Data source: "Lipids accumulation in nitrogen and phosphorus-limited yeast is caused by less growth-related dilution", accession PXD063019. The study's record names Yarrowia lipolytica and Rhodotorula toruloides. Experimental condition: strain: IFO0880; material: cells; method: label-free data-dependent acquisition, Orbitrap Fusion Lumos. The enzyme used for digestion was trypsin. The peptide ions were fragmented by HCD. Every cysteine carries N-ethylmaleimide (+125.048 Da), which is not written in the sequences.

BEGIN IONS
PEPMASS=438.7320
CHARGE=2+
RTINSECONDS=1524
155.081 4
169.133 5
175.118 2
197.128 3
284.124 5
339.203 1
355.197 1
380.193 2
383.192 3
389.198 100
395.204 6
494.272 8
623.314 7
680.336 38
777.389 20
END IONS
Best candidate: VPGEVGYR
Probability correct: 99%
Theoretical neutral mass: 875.4501 Da
Precursor mass error: -0.8 ppm
Bond coverage: 6 of 7
Stretches of unproven order: G6-Y7
Peak labels: y1 at 175.118, y3 at 395.204, y4 at 494.272, y5 at 623.314, y6 at 680.336, y7 at 777.389, y7^2+ at 389.198, b2 at 197.128, b4 at 383.192, y7-H2O^2+ at 380.193, a2 at 169.133, a4 at 355.197, int. PG at 155.081, int. PGE at 284.124